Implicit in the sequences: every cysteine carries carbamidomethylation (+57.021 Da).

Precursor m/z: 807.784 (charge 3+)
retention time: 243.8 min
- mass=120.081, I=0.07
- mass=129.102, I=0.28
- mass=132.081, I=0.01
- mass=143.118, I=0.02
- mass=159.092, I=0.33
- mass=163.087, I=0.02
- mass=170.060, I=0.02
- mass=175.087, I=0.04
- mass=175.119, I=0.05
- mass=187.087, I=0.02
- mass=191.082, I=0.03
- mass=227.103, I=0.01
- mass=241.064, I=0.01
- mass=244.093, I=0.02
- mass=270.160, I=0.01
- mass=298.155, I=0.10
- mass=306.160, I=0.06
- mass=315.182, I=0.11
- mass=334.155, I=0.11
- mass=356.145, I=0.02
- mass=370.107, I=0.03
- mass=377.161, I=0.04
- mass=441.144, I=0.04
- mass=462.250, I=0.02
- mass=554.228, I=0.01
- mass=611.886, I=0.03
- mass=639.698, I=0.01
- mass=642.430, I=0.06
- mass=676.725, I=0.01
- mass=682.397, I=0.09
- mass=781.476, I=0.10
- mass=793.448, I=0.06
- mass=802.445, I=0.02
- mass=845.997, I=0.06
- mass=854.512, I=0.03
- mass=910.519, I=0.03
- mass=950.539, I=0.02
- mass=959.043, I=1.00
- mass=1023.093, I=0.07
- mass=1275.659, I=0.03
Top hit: (+43.01)-FWKPEEPIEVIRPDIAALVR, 99%
PTMs: carbamylation on the N-terminus
Monoisotopic mass: 2420.3216 Da
Intensity explained: 70%
Cleavages seen: 10 of 19
Taxon: Homo sapiens
Measured neutral mass: 2420.330 Da
What each peak is:
F immonium 120.081
W immonium 159.092
a1 163.087
y1 175.119
b1 191.082
internal PE 227.103
internal WK 315.182
internal PEE 356.145
b2 377.161
y11++ 611.886
y17+++ 639.698
y6 642.430
y18+++ 682.397
y14++ 781.476
y15++ 845.997
y8 854.512
y16++ 910.519
y17-NH3++ 950.539
y17++ 959.043
y18++ 1023.093

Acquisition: Sample origin: Homo sapiens. Sample details: material: cell line; strain: SNU119. Cleavage enzyme: trypsin. Which fragmentation method? HCD.